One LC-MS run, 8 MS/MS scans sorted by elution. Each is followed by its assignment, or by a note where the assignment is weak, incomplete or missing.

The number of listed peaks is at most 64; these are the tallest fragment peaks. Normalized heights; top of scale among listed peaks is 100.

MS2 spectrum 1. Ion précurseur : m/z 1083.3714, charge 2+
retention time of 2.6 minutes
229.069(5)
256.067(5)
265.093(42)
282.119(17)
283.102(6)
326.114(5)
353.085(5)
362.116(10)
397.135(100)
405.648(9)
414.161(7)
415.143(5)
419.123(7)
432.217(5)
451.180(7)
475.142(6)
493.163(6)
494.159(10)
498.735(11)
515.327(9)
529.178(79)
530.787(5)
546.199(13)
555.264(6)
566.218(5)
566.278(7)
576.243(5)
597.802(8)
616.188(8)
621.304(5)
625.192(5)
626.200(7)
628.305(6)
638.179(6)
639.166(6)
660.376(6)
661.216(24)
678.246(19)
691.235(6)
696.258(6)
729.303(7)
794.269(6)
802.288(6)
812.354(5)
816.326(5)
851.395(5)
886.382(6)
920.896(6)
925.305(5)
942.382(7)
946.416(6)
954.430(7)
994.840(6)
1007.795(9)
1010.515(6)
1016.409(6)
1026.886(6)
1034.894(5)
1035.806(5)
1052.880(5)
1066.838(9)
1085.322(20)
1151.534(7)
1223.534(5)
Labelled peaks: none made
Sequences that fit: no reliable match

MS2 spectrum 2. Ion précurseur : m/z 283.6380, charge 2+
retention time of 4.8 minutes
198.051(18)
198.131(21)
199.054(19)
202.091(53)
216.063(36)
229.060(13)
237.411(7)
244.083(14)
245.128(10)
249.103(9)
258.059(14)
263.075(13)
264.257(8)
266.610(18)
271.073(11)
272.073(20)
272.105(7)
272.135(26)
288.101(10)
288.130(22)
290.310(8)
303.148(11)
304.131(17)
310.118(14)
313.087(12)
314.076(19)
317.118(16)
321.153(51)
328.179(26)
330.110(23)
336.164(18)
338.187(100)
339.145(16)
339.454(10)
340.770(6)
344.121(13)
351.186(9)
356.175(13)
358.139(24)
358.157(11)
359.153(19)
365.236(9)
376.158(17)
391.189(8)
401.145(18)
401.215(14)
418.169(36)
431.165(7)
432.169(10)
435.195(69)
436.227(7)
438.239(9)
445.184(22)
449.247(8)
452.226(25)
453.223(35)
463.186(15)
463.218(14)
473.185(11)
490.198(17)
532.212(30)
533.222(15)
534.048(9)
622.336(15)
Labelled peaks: none made
Sequences that fit: no reliable match

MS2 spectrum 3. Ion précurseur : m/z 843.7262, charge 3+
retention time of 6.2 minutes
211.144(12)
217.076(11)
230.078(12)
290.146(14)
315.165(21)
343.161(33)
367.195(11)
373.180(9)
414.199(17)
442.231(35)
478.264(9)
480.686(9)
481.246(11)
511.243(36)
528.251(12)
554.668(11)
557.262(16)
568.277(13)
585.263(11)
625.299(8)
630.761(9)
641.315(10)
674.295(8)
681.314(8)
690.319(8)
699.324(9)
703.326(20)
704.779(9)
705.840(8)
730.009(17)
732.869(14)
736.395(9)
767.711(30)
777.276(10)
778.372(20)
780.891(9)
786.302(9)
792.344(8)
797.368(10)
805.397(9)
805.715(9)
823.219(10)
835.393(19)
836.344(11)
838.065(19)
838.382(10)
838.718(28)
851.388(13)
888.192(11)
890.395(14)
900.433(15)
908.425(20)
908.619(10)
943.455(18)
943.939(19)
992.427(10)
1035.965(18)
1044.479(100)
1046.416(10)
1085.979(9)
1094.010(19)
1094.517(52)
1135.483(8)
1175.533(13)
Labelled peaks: 290.15 y2 +DR, 732.87 y11^2+, 943.46 y15^2+, 1044.48 y17^2+ +DS, 1094.01 y18^2+ +V, 230.08 b3 +DGG, 343.16 b4 +L, 442.23 b5 +V, 557.26 b6 +D, 805.40 y12-18^2+, 1035.97 y17-17^2+, 315.17 a4
Sequences that fit: {"DGGLVDSSGNYFERPKPQYEDR": "highly likely, 90%"}

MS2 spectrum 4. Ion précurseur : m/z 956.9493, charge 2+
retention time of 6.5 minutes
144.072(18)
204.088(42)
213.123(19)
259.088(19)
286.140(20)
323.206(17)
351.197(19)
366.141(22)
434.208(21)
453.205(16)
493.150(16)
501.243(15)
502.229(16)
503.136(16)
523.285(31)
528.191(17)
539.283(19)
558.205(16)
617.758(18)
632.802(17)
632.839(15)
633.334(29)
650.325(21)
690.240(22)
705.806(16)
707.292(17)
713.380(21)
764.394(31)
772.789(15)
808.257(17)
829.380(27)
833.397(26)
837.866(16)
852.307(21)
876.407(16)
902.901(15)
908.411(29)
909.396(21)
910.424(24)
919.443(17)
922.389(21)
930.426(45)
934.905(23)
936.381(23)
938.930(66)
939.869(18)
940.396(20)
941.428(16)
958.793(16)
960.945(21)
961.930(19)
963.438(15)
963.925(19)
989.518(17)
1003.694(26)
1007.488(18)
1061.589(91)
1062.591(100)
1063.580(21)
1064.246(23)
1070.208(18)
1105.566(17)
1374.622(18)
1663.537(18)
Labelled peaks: none made
Sequences that fit: unknown

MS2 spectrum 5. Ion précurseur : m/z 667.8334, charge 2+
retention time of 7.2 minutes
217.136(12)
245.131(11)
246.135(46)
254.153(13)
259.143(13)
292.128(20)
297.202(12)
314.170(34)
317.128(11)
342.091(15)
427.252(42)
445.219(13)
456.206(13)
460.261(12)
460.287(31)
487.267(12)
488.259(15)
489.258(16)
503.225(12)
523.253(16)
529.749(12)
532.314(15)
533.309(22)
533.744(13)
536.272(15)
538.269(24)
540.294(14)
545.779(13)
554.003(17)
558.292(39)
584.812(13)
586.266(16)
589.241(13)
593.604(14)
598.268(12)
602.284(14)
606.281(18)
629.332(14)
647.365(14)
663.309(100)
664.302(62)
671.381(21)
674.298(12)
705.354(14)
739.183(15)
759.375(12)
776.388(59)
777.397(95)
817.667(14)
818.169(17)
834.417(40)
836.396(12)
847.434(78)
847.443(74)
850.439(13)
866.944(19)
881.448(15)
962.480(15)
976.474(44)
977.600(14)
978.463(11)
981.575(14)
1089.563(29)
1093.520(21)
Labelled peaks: 460.29 y4, 777.40 y7 +MGE, 834.42 y8 +G, 962.48 y9 +Q, 1093.52 y10 +M, 259.14 y2-17, 629.33 y6-17, 602.28 y12-18^2+
Sequences that fit: {"LGAMQGMGEALTR": "highly likely, 85%", "another sequence or form": "less likely, 15%"}

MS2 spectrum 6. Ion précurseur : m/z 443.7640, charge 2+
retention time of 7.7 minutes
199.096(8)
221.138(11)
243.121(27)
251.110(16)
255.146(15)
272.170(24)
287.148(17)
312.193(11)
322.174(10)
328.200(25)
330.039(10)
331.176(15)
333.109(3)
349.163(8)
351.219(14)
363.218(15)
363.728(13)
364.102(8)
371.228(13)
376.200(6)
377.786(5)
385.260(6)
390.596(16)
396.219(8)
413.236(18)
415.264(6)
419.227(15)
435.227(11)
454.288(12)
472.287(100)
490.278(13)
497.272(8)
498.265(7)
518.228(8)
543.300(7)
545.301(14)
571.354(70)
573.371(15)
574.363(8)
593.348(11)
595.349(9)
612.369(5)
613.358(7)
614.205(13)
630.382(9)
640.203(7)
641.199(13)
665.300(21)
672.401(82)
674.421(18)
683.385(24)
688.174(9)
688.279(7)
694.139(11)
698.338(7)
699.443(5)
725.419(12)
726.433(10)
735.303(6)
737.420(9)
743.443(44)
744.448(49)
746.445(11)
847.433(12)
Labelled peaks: none made
Sequences that fit: unassigned

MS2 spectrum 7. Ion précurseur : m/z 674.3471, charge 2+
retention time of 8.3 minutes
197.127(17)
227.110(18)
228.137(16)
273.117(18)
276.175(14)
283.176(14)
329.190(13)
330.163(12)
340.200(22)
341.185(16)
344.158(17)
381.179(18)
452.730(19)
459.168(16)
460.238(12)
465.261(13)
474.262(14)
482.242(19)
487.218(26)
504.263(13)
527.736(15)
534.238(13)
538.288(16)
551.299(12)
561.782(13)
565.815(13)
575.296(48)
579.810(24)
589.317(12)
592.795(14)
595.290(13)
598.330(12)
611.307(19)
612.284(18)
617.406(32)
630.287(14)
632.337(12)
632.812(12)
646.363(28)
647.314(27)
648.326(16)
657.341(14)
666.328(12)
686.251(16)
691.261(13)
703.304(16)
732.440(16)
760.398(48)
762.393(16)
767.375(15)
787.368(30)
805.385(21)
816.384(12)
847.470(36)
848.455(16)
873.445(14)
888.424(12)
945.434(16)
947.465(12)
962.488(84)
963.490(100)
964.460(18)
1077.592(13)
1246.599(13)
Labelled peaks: none made
Sequences that fit: none found

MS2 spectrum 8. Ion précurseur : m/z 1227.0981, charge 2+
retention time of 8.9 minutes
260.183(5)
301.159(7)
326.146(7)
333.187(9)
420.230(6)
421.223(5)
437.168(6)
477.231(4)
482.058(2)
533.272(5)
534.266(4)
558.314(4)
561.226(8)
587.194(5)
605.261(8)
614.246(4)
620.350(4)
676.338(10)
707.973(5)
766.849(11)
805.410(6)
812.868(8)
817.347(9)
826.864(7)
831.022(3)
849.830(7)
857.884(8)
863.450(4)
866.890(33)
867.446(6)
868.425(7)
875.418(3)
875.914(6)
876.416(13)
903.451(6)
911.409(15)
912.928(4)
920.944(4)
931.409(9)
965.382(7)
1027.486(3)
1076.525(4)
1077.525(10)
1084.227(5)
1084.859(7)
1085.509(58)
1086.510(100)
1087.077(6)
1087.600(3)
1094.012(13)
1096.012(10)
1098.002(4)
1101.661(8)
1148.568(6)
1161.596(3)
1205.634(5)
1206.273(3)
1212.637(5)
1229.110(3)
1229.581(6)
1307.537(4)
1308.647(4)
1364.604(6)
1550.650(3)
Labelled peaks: none made
Sequences that fit: unassigned

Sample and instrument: organism=Chaetomium globosum. Sample conditions: material: secretome; medium: Mandels medium with 10 g/L arabinoxylan; extract: streptavidin bead pull-down, tryptic digest. Digestion enzyme: trypsin. Analysis was carried out on timsTOF HT.